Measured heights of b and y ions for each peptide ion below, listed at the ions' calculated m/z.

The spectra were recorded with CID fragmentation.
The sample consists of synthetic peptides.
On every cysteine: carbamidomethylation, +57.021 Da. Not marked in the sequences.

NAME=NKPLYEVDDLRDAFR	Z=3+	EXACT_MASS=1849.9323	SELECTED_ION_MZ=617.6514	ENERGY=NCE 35
243.145 (rel. int. 4) = b(2),
389.222 (rel. int. 22) = y(6)(2+),
393.224 (rel. int. 3) = y(3),
446.735 (rel. int. 4) = y(7)(2+),
537.759 (rel. int. 6) = b(9)(2+),
553.783 (rel. int. 1) = y(9)(2+),
699.836 (rel. int. 6) = y(11)(2+),
729.865 (rel. int. 3) = b(12)(2+),
756.378 (rel. int. 1) = y(12)(2+),
804.904 (rel. int. 100) = y(13)(2+),
1074.510 (rel. int. 4) = b(9)
END

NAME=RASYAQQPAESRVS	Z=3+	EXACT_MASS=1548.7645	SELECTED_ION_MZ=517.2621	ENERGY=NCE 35
205.118 (rel. int. 3) = y(2),
239.624 (rel. int. 1) = b(4)(2+),
275.143 (rel. int. 6) = b(5)(2+),
315.178 (rel. int. 1) = b(3),
339.172 (rel. int. 41) = b(6)(2+),
361.219 (rel. int. 3) = y(3),
373.196 (rel. int. 79) = y(7)(2+),
403.201 (rel. int. 69) = b(7)(2+),
437.225 (rel. int. 20) = y(8)(2+),
448.251 (rel. int. 16) = y(4),
451.728 (rel. int. 12) = b(8)(2+),
478.241 (rel. int. 24) = b(4),
487.246 (rel. int. 17) = b(9)(2+),
501.254 (rel. int. 20) = y(9)(2+),
549.278 (rel. int. 25) = b(5),
551.767 (rel. int. 11) = b(10)(2+),
577.294 (rel. int. 18) = y(5),
595.283 (rel. int. 5) = b(11)(2+),
648.331 (rel. int. 8) = y(6),
673.334 (rel. int. 34) = b(12)(2+),
677.337 (rel. int. 18) = b(6),
722.868 (rel. int. 53) = b(13)(2+),
745.384 (rel. int. 100) = y(7),
805.395 (rel. int. 41) = b(7),
873.442 (rel. int. 5) = y(8)
END

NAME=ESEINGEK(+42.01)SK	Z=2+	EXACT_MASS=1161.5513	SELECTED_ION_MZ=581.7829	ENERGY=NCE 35
217.082 (rel. int. 3) = b(2),
234.145 (rel. int. 10) = y(2),
295.661 (rel. int. 1) = y(5)(2+),
346.124 (rel. int. 9) = b(3),
352.682 (rel. int. 4) = y(6)(2+),
404.250 (rel. int. 25) = y(3),
409.224 (rel. int. 7) = y(7)(2+),
459.209 (rel. int. 15) = b(4),
465.214 (rel. int. 7) = b(8)(2+),
473.746 (rel. int. 7) = y(8)(2+),
508.730 (rel. int. 8) = b(9)(2+),
517.262 (rel. int. 14) = y(9)(2+),
533.293 (rel. int. 23) = y(4),
573.251 (rel. int. 100) = b(5),
590.314 (rel. int. 64) = y(5),
630.273 (rel. int. 2) = b(6),
704.357 (rel. int. 93) = y(6),
759.316 (rel. int. 3) = b(7),
817.441 (rel. int. 16) = y(7),
929.421 (rel. int. 3) = b(8),
946.484 (rel. int. 9) = y(8),
1016.453 (rel. int. 6) = b(9),
1033.516 (rel. int. 3) = y(9)
END

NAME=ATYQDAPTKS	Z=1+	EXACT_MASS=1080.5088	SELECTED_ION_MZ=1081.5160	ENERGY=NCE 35
335.193 (rel. int. 4) = y(3),
432.245 (rel. int. 100) = y(4),
464.214 (rel. int. 2) = b(4),
503.282 (rel. int. 87) = y(5),
579.241 (rel. int. 9) = b(5),
618.309 (rel. int. 23) = y(6),
650.278 (rel. int. 33) = b(6),
746.368 (rel. int. 9) = y(7),
747.331 (rel. int. 6) = b(7),
848.378 (rel. int. 16) = b(8),
909.431 (rel. int. 42) = y(8),
976.473 (rel. int. 22) = b(9),
1010.479 (rel. int. 6) = y(9)
END

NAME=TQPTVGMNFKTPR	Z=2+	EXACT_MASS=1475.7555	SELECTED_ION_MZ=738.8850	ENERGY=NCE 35
230.114 (rel. int. 1) = b(2),
272.172 (rel. int. 2) = y(2),
373.219 (rel. int. 3) = y(3),
525.282 (rel. int. 2) = y(9)(2+),
575.805 (rel. int. 1) = y(10)(2+),
624.332 (rel. int. 100) = y(11)(2+),
762.426 (rel. int. 2) = y(6),
893.466 (rel. int. 1) = y(7),
950.488 (rel. int. 13) = y(8),
1049.556 (rel. int. 3) = y(9),
1104.551 (rel. int. 2) = b(10),
1205.598 (rel. int. 1) = b(11),
1247.656 (rel. int. 18) = y(11)
END

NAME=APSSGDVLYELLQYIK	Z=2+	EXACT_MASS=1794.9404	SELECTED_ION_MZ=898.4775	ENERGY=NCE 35
343.161 (rel. int. 4) = b(4),
423.260 (rel. int. 18) = y(3),
515.210 (rel. int. 11) = b(6),
551.319 (rel. int. 28) = y(4),
614.278 (rel. int. 8) = b(7),
664.403 (rel. int. 35) = y(5),
727.362 (rel. int. 18) = b(8),
777.487 (rel. int. 24) = y(6),
814.432 (rel. int. 21) = y(14)(2+),
862.959 (rel. int. 41) = y(15)(2+),
890.425 (rel. int. 18) = b(9),
906.529 (rel. int. 13) = y(7),
1019.468 (rel. int. 20) = b(10),
1069.593 (rel. int. 100) = y(8),
1132.552 (rel. int. 6) = b(11),
1182.677 (rel. int. 79) = y(9),
1245.636 (rel. int. 15) = b(12),
1281.745 (rel. int. 23) = y(10),
1373.695 (rel. int. 8) = b(13),
1396.772 (rel. int. 10) = y(11),
1453.794 (rel. int. 4) = y(12),
1536.758 (rel. int. 11) = b(14),
1540.826 (rel. int. 17) = y(13),
1627.858 (rel. int. 25) = y(14),
1649.842 (rel. int. 11) = b(15)
END

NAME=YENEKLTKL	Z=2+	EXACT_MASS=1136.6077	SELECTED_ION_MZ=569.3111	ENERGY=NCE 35
237.668 (rel. int. 3) = y(4)(2+),
260.197 (rel. int. 8) = y(2),
293.113 (rel. int. 24) = b(2),
301.715 (rel. int. 2) = y(5)(2+),
332.650 (rel. int. 1) = b(5)(2+),
361.245 (rel. int. 9) = y(3),
389.193 (rel. int. 2) = b(6)(2+),
407.156 (rel. int. 4) = b(3),
423.258 (rel. int. 22) = y(7)(2+),
439.716 (rel. int. 4) = b(7)(2+),
474.329 (rel. int. 6) = y(4),
487.779 (rel. int. 12) = y(8)(2+),
503.764 (rel. int. 100) = b(8)(2+),
536.199 (rel. int. 9) = b(4),
602.424 (rel. int. 14) = y(5),
664.294 (rel. int. 4) = b(5),
731.466 (rel. int. 9) = y(6),
777.378 (rel. int. 8) = b(6),
845.509 (rel. int. 39) = y(7),
878.425 (rel. int. 31) = b(7),
974.552 (rel. int. 4) = y(8),
1006.520 (rel. int. 4) = b(8)
END